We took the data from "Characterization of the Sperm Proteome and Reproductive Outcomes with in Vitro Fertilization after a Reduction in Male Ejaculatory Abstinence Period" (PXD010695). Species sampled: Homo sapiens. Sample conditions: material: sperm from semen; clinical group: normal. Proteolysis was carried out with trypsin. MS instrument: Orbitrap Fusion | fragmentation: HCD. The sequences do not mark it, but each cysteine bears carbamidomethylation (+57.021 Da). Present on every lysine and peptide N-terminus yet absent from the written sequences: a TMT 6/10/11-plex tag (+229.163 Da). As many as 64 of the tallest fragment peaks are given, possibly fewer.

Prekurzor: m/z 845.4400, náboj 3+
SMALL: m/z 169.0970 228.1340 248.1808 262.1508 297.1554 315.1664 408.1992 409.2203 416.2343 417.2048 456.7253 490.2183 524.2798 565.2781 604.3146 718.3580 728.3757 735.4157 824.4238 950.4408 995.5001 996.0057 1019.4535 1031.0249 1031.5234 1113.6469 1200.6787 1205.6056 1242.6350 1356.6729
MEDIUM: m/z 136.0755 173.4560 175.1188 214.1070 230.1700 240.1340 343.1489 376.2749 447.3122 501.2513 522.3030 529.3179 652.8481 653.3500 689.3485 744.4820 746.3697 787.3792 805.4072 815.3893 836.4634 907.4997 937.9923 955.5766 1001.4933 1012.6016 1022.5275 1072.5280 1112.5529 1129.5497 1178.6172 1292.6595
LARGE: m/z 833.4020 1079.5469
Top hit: DAICGSPAAGLNVGN[Deamidated]ATNVIFSR
Probability: 0.90
Modified residues: deamidation on N15; Formula: C105[13C]4H177N30[15N]O36S; Calculated monoisotopic mass: 2533.2798 Da; Share of listed intensity explained: 57%; Cleavages seen: 19 of 22; Protein: Cilia- and flagella-associated protein 52 (CFAP52, Q8N1V2); Protein positions: 146-168; Measured neutral mass: 2533.298 Da; Order not shown by the fragments: D1-A2, P7-A8, N18-V19
Ions assigned: 1079.55 is y10, 833.40 is b6, 907.50 is y8, 1129.55 is b10, 1001.49 is b8, 815.39 is b6-H2O, 529.32 is b3, 1178.62 is y11, 1292.66 is y12, 1072.53 is b9, 1022.53 is y9, 836.46 is y7, 746.37 is b5, 230.17 is tag ion, 689.35 is b4, 805.41 is a6, 522.30 is y4, 240.13 is internal-PAA, 175.12 is y1, 735.42 is y6, 416.23 is b2, 409.22 is y3, 169.10 is internal-PA, 297.16 is internal-PAAG, 1242.64 is b11, 1356.67 is b12, 315.17 is internal-TNV, 524.28 is internal-PAAGLN, 262.15 is y2, 228.13 is internal-LN